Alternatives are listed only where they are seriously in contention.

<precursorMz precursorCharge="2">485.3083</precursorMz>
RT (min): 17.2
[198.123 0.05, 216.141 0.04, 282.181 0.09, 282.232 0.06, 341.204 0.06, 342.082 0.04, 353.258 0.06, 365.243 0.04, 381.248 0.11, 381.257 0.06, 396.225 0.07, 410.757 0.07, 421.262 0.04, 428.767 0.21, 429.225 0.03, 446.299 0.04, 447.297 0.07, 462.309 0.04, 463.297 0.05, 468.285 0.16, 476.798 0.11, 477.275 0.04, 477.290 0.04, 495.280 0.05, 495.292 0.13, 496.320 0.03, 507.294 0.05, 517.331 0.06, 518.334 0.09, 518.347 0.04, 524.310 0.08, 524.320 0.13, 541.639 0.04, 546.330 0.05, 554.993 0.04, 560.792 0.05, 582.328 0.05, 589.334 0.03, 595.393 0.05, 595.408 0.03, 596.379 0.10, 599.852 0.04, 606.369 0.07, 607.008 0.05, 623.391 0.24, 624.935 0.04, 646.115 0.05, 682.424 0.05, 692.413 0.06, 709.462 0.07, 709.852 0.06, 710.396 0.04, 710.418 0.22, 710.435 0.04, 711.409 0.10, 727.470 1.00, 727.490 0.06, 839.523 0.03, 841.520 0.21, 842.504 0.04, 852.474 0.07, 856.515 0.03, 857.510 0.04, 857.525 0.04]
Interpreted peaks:
| m/z | ion |
|---|---|
| 446.299 | y4 |
| 517.331 | y5 |
| 727.470 | y7 |
| 841.520 | y8 |
| 421.262 | y8++ |
| 524.320 | b5 |
| 623.391 | b6 |
| 710.418 | b7 |
| 709.462 | y7-H2O |
| 710.435 | y7-NH3 |
| 507.294 | b5-NH3 |
| 606.369 | b6-NH3 |
| 692.413 | b7-H2O |
| 410.757 | b8-H2O++ |
| 595.393 | a6 |
| 682.424 | a7 |
| 476.798 | precursor-NH3++ |
| 282.181 | int PLA |
| 381.248 | int PLAV |
| 396.225 | int NPLA |
| 468.285 | int PLAVS |
| 596.379 | int PLAVSK |
Match: KNPLAVSKI, 0.99
Mods: none; Molecular formula: C44H80N12O12; Monoisotopic mass: 968.6019 Da; Error: +0.2 ppm; Share of listed intensity explained: 57%; Backbone bonds with an ion: 6 of 8; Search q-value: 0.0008; From protein: 2-Hydroxyacid oxidase 1 (Hao1, Q9WU19); Residues: 362-370; Observed mass: 968.602 Da; Stretches of unproven order: P3-L4, K8-I9

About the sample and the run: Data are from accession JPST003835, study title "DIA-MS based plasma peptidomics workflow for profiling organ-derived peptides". The sample material stems from Mus musculus. The sample: material: liver; extract: endogenous peptide extract. Data were acquired on peptides that had not been treated with a protease. MS used: timsTOF HT.